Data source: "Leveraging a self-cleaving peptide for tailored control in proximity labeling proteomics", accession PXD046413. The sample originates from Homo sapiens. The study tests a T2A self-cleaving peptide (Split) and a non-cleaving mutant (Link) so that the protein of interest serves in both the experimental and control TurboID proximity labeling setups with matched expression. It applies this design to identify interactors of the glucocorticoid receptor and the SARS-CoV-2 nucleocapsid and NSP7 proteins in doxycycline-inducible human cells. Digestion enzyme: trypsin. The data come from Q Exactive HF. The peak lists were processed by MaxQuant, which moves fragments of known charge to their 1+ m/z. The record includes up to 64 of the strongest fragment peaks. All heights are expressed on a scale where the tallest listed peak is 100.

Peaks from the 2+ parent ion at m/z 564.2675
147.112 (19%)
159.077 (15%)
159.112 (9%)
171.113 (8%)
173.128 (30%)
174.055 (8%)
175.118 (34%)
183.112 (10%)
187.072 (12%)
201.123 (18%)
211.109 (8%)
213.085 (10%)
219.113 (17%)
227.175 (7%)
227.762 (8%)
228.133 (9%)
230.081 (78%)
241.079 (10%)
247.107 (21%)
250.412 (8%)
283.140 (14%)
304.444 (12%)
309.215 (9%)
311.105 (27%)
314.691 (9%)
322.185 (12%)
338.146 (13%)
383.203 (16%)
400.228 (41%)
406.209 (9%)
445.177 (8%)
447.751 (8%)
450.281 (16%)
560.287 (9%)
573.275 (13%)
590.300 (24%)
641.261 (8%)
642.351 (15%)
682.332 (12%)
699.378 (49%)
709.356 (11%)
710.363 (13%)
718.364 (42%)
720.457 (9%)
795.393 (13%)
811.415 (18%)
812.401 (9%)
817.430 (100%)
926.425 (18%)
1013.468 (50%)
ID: YM[Oxidation]VQW[Trp->Kynurenin]PGAR, 90%
Calculated monoisotopic mass: 1126.5230 Da
Precursor mass error: -2.2 ppm
Matched intensity: 34%
Backbone bonds with an ion: 5 of 8
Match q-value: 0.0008
Neutral mass: 1126.520 Da
Explained peaks: 175.118 (y1); 247.107 (b2-64); 311.105 (b2); 383.203 (y4-17); 400.228 (y4); 573.275 (y5-17); 590.300 (y5); 718.364 (y6); 817.430 (y7)